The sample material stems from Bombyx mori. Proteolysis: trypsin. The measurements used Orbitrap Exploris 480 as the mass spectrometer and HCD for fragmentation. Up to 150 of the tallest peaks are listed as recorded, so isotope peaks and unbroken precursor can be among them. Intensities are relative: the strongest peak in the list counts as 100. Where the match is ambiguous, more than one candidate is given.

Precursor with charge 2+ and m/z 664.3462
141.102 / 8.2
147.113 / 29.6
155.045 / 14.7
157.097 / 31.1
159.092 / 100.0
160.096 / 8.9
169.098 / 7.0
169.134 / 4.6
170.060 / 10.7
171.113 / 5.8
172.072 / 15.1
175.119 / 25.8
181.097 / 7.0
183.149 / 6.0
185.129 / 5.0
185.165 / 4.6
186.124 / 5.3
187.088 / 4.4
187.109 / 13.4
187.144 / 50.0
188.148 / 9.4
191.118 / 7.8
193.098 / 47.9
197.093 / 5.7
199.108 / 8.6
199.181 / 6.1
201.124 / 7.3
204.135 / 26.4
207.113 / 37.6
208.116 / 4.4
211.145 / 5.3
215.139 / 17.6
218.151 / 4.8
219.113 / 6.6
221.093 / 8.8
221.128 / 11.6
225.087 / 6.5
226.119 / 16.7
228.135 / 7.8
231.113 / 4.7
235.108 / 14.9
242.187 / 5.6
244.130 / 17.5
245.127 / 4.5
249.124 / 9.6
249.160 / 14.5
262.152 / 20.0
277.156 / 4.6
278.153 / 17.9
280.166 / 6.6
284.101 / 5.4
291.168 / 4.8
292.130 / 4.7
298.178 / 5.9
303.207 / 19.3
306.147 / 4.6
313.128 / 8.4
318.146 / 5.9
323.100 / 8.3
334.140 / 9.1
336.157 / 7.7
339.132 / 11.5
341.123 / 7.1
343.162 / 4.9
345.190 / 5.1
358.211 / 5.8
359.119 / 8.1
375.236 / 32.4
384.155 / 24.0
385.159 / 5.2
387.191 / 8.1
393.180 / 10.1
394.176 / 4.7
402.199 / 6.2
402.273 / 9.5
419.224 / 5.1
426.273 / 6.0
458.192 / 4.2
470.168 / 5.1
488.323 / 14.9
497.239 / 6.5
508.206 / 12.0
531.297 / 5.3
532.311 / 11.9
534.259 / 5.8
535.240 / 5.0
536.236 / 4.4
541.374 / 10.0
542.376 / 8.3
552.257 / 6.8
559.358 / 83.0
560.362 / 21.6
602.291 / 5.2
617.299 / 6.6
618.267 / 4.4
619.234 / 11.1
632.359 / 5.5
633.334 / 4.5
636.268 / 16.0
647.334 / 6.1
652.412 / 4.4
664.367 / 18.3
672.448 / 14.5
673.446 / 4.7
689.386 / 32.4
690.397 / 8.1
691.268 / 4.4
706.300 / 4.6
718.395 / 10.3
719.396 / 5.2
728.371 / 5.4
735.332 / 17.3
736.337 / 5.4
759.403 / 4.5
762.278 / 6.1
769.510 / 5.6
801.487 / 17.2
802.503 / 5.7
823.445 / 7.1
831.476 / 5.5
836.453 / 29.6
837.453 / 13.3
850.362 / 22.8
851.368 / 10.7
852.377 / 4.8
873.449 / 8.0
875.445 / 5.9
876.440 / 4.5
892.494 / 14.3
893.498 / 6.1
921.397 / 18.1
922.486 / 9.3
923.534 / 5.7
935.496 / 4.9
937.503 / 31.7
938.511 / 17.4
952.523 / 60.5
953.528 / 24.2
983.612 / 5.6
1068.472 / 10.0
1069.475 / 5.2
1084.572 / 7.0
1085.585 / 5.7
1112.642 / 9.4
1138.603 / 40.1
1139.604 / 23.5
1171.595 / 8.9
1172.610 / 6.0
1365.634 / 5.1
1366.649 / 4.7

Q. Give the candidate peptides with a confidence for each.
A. {"GVSFTFGTEVVGK": 0.99}

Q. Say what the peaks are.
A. 147.113 y(1); 204.135 y(2); 303.207 y(3); 402.273 y(4); 632.359 y(6); 689.386 y(7); 836.453 y(8); 937.503 y(9); 1084.572 y(10); 1171.595 y(11); 157.097 b(2); 244.130 b(3); 186.124 y(2)-H2O; 187.109 y(2)-NH3; 226.119 b(3)-H2O; 837.453 y(8) 13C; 938.511 y(9) 13C
Probably co-isolated: GYYIKPTVFADVQDDMK [z=3] - 221.093 b(2); 278.153 y(2); 384.155 b(3); 393.180 y(3); 497.239 b(4); 508.206 y(4); 636.268 y(5); 735.332 y(6); 850.362 y(7); 921.397 y(8); 1068.472 y(9); 1365.634 y(12)